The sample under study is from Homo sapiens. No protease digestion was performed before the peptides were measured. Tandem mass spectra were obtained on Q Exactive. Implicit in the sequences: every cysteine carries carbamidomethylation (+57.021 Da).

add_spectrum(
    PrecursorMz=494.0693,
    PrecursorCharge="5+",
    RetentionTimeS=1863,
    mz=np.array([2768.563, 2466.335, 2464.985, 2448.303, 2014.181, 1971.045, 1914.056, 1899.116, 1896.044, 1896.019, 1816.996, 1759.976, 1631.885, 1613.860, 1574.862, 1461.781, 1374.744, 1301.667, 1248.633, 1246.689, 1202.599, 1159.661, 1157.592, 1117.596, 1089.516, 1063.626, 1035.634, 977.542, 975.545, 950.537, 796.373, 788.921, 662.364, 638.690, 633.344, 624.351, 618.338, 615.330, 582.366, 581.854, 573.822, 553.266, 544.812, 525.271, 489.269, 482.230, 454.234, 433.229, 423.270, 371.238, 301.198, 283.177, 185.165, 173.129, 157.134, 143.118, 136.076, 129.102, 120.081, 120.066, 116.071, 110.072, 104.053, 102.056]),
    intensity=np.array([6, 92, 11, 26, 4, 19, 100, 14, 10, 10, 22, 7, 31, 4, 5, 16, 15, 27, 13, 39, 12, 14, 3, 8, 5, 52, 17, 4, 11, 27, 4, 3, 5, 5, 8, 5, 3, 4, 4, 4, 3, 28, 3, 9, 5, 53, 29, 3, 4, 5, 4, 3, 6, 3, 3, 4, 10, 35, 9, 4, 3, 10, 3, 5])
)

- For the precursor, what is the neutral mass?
  2465.310 Da, the result of (m/z minus 1.00728) times 5.

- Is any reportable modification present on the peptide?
  Nope.

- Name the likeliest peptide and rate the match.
  #1 GRMHAPGKGLSQSALPYRRSVPT (very strong, 98%)

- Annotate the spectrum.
  y1-H2O 102.056
imm M 104.053
imm H 110.072
y1 120.066
imm Y 136.076
internal PGK 283.177
a4 454.234
b4 482.230
a5 525.271
y9²⁺ 544.812
b5 553.266
y11-NH3²⁺ 615.330
y18³⁺ 638.690
y19³⁺ 662.364
y8 975.545
y10 1159.661
y11 1246.689
y12 1374.744
y13 1461.781
y14 1574.862
y15-H2O 1613.860
y15 1631.885
y16 1759.976
y17 1816.996
y18-H2O 1896.044
y18 1914.056

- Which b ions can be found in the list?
  b4 and b5.

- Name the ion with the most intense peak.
  The peak at m/z 1914.056 is y18: the last 18 residues (PGKGLSQSALPYRRSVPT), charge 1+.

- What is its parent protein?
  Small ribosomal subunit protein uS15 (RPS13, P62277), residues 2 to 24.

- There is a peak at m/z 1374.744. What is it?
  m/z: 1374.744 | Ion: y12 | Description: the last 12 residues (QSALPYRRSVPT), charge 1+